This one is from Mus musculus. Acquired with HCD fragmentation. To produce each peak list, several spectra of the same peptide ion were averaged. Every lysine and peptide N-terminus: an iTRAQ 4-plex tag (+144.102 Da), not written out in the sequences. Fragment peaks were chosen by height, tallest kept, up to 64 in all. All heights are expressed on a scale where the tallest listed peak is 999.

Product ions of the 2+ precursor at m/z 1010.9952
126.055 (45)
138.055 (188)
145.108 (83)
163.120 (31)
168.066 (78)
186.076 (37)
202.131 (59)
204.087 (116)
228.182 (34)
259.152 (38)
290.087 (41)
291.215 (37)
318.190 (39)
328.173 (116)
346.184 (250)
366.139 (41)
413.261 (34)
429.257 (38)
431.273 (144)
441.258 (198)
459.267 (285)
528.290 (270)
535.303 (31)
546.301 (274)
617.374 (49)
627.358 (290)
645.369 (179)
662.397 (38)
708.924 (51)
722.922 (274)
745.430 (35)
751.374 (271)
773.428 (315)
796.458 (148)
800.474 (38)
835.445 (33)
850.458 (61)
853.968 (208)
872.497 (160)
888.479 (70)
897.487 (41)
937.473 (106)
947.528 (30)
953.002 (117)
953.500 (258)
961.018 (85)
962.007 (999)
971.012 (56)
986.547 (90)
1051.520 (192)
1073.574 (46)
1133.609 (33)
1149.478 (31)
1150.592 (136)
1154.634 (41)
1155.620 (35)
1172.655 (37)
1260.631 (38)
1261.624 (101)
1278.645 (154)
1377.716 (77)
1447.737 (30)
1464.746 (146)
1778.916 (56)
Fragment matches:
202.131 → b_1+ +G
259.152 → b_2+ +G
346.184 → b_3+ +S
459.267 → b_4+ +I
546.301 → b_5+ +S
645.369 → b_6+ +V
773.428 → b_7+ +Q
872.497 → b_8+ +V
986.547 → b_9+ +N
1073.574 → b_10+ +S
722.922 → b_12++ +VK
796.458 → b_13++ +F
853.968 → b_14++ +D
937.473 → b_15++ +S(+79.97)
751.374 → y_5-H3PO4+
1051.520 → y_8-H3PO4+
1150.592 → y_9-H3PO4+
1278.645 → y_10-H3PO4+
1377.716 → y_11-H3PO4+
1464.746 → y_12-H3PO4+
328.173 → b_3-H2O+
441.258 → b_4-H2O+
528.290 → b_5-H2O+
627.358 → b_6-H2O+
1154.634 → b_11-H2O+
1155.620 → b_11-NH3+
888.479 → b_15-H3PO4++
318.190 → a_3+
431.273 → a_4+
617.374 → a_6+
745.430 → a_7+
962.007 → precursor-H3PO4++
535.303 → internal KFD
145.108 → whole tag
Top candidate: GGSISVQVNSVKFDS(+79.97)E
Estimated confidence: very high
Close rivals: none close
Elemental formula: C78[13C]6H138N21[15N]2O32P
Order not fixed by the main ion series: V11-K12